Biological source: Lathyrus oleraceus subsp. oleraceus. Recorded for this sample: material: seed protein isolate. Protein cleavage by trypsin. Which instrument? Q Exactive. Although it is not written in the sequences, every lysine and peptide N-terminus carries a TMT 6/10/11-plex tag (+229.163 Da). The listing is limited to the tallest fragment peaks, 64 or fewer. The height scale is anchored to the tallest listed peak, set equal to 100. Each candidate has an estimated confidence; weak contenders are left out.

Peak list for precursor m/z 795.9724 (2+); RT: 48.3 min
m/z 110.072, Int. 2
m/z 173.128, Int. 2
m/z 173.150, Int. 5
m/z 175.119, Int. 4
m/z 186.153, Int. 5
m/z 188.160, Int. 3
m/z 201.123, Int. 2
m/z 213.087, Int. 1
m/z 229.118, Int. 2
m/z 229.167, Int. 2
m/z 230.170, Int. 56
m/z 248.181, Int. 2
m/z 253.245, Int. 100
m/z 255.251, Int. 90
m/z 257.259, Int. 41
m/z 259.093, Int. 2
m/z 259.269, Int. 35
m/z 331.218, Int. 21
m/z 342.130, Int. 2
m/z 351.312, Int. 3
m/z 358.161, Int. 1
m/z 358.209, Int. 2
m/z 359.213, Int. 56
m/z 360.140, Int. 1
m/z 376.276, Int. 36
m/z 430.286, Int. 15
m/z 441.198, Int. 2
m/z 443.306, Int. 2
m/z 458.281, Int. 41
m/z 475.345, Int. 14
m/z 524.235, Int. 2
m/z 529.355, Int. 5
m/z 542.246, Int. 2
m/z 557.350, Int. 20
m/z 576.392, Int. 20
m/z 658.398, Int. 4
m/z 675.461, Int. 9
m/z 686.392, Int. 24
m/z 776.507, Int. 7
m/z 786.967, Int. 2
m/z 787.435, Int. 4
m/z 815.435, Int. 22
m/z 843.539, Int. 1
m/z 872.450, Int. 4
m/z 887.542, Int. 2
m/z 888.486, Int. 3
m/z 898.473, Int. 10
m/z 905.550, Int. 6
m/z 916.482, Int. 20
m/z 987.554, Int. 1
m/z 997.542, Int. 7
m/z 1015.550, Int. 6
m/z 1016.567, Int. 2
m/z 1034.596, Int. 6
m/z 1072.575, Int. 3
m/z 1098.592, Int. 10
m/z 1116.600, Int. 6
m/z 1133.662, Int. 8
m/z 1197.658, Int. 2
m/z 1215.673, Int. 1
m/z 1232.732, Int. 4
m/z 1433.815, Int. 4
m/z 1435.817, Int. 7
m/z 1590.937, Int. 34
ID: EVVEETVTVK (confident)
PTMs: only the fixed ones
Calculated mass: 1589.9282 Da
Precursor error: +1.3 ppm
Matched intensity: 61%
Cleavages seen: 9 of 9
Source protein: Uncharacterized protein (KIW84_020075, A0A9D4Y415)
Position in protein: 100-109
Protein's organism: Pisum sativum
Order taken from the database: none
Annotation:
m/z 110.072, Int. 2 = n/a
m/z 173.128, Int. 2 = int. TV-CO
m/z 173.150, Int. 5 = n/a
m/z 175.119, Int. 4 = n/a
m/z 186.153, Int. 5 = n/a
m/z 188.160, Int. 3 = n/a
m/z 201.123, Int. 2 = int. TV
m/z 213.087, Int. 1 = n/a
m/z 229.118, Int. 2 = int. VE
m/z 229.167, Int. 2 = n/a
m/z 230.170, Int. 56 = intact tag
m/z 248.181, Int. 2 = n/a
m/z 253.245, Int. 100 = n/a
m/z 255.251, Int. 90 = n/a
m/z 257.259, Int. 41 = n/a
m/z 259.093, Int. 2 = int. EE
m/z 259.269, Int. 35 = n/a
m/z 331.218, Int. 21 = a1
m/z 342.130, Int. 2 = int. EET-H2O
m/z 351.312, Int. 3 = n/a
m/z 358.161, Int. 1 = int. VEE
m/z 358.209, Int. 2 = n/a
m/z 359.213, Int. 56 = b1
m/z 360.140, Int. 1 = int. EET
m/z 376.276, Int. 36 = y1
m/z 430.286, Int. 15 = a2
m/z 441.198, Int. 2 = n/a
m/z 443.306, Int. 2 = n/a
m/z 458.281, Int. 41 = b2
m/z 475.345, Int. 14 = y2
m/z 524.235, Int. 2 = n/a
m/z 529.355, Int. 5 = a3
m/z 542.246, Int. 2 = n/a
m/z 557.350, Int. 20 = b3
m/z 576.392, Int. 20 = y3
m/z 658.398, Int. 4 = a4
m/z 675.461, Int. 9 = y4
m/z 686.392, Int. 24 = b4
m/z 776.507, Int. 7 = y5
m/z 786.967, Int. 2 = precursor-H2O^2
m/z 787.435, Int. 4 = a5
m/z 815.435, Int. 22 = b5
m/z 843.539, Int. 1 = n/a
m/z 872.450, Int. 4 = n/a
m/z 887.542, Int. 2 = y6-H2O
m/z 888.486, Int. 3 = a6
m/z 898.473, Int. 10 = b6-H2O
m/z 905.550, Int. 6 = y6
m/z 916.482, Int. 20 = b6
m/z 987.554, Int. 1 = a7
m/z 997.542, Int. 7 = b7-H2O
m/z 1015.550, Int. 6 = b7
m/z 1016.567, Int. 2 = n/a
m/z 1034.596, Int. 6 = y7
m/z 1072.575, Int. 3 = n/a
m/z 1098.592, Int. 10 = b8-H2O
m/z 1116.600, Int. 6 = b8
m/z 1133.662, Int. 8 = y8
m/z 1197.658, Int. 2 = b9-H2O
m/z 1215.673, Int. 1 = b9
m/z 1232.732, Int. 4 = y9
m/z 1433.815, Int. 4 = n/a
m/z 1435.817, Int. 7 = n/a
m/z 1590.937, Int. 34 = precursor